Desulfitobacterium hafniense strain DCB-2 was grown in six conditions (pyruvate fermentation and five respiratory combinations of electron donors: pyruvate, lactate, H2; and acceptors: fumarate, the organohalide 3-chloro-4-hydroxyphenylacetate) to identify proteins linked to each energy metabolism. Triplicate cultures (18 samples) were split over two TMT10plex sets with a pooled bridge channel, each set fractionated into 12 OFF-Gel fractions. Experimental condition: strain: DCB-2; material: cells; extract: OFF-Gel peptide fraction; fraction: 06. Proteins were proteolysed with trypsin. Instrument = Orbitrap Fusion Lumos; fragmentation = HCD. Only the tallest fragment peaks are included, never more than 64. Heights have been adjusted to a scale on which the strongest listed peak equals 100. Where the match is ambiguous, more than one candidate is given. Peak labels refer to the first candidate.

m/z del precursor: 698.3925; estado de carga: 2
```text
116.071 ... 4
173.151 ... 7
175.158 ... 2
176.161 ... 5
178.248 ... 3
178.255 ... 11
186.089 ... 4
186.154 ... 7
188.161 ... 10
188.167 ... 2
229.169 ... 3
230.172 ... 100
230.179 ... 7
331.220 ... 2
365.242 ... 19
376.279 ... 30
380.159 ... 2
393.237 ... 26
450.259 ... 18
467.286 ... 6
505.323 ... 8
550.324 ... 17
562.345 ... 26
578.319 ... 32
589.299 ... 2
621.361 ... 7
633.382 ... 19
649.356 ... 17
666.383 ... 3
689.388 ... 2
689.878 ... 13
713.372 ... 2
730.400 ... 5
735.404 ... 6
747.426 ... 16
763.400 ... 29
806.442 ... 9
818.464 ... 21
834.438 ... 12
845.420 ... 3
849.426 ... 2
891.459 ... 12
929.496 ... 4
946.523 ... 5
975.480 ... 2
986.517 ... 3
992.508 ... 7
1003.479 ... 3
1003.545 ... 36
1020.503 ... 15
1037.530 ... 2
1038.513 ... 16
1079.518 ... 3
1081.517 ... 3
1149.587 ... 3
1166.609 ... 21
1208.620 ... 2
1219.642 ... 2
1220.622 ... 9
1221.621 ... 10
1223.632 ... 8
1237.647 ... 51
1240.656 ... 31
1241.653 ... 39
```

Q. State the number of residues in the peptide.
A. Number of residues: 9.

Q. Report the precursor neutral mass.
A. From (m/z − 1.00728) × 2 we get 1394.770 Da.

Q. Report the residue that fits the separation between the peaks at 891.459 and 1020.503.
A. A difference of 129.044 is observed; it matches glutamate (E), residue mass 129.043.

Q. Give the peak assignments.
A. int. GQ = 186.089, tag ion = 230.172, a1 = 365.242, y1 = 376.279, b1 = 393.237, b2 = 450.259, y2 = 505.323, a3 = 550.324, y3 = 562.345, b3 = 578.319, a4 = 621.361, y4 = 633.382, b4 = 649.356, p-H2O^2 = 689.388, p-NH3^2 = 689.878, y5-NH3 = 730.400, a5 = 735.404, y5 = 747.426, b5 = 763.400, a6 = 806.442, y6 = 818.464, b6 = 834.438, b7 = 891.459, y7-NH3 = 929.496, y7 = 946.523, y8-NH3 = 986.517, a8 = 992.508, b8-NH3 = 1003.479, y8 = 1003.545, b8 = 1020.503

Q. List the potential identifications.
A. (tmt)-YGQANAGEK(tmt)
Assignment confidence: high
Other candidates: nothing close

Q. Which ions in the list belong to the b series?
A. b1, b2, b3, b4, b5, b6, b7 and b8.

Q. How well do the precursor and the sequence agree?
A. The error is +10.4 ppm relative to the theoretical m/z of 698.3853.

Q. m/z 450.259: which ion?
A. m/z 450.259 is assigned as b2, that is, the first 2 residues (YG), charge 1+.